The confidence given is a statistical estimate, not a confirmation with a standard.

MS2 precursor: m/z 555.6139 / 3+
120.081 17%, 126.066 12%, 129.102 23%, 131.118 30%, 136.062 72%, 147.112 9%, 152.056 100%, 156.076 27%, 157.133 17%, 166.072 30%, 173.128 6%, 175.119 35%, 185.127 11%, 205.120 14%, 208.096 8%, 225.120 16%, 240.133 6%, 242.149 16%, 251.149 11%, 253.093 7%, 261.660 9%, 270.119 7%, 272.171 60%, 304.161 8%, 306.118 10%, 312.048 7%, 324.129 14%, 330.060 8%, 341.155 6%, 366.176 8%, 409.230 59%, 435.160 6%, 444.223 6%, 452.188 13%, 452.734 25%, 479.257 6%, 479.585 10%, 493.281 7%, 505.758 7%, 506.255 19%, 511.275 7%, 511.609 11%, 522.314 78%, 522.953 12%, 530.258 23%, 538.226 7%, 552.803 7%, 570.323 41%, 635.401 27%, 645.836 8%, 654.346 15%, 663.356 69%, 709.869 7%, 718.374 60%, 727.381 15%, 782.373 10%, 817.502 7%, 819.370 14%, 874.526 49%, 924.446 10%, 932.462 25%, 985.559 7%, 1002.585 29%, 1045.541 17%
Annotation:
175.119	y1 +R
272.171	y2 +P
409.230	y3 +H
205.120	y3 2+
522.314	y4 +I
261.660	y4 2+
635.401	y5 +I
242.149	b2 +LQ
817.502	y7-H3PO4
874.526	y8-H3PO4
1002.585	y9-H3PO4
570.323	y10-H3PO4 2+
663.356	y12-H3PO4 2+
727.381	y13-H3PO4 2+
225.120	b2-NH3
819.370	b8-H3PO4
932.462	b9-H3PO4
1045.541	b10-H3PO4
522.953	p-H3PO4 3+
251.149	internal-IH
306.118	internal-GEH-H2O
324.129	internal-GEH
452.188	internal-QGEH
Hits: {"LQGEHQGS(ph)LIIHPR": "99%"}
Theoretical neutral mass: 1663.8196 Da; Explained intensity: 49%; Protein match: Protein-tyrosine kinase 2-beta (PTK2B, Q14289); Residues: 354-367; Organism: Homo sapiens; Residues whose order the peaks leave open: L1-Q2, G3-L9

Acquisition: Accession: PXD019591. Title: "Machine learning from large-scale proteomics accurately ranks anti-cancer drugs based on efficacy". The sample analysed here came from Homo sapiens. The protein sample was treated with trypsin for digestion. Spectra from Q Exactive Plus.